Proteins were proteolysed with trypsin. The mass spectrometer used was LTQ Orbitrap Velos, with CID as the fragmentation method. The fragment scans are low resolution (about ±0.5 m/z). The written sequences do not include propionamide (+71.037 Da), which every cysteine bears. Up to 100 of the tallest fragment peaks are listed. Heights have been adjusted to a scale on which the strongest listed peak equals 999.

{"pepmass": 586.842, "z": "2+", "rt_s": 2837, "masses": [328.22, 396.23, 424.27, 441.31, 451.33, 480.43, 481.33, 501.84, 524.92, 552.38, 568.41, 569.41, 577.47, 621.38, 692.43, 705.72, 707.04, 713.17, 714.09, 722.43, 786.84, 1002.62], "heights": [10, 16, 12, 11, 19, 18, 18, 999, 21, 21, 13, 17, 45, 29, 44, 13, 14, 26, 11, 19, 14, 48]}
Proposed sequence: AVPNVAGIYIR
Chance of being right: 99%
Chemical formula: C54H89N15O14; Monoisotopic mass: 1171.6713 Da; Bonds covered: 4 of 10; Observed mass: 1171.669 Da; Order taken from the database: A1-V2, P3-V5, G7-I8, Y9-R11
Peak identities:
- y9^2, 501.84
- y9, 1002.62
- y6, 692.43
- y5, 621.38
- b6, 552.38
- y3, 451.33
- b8, 722.43
- b5, 481.33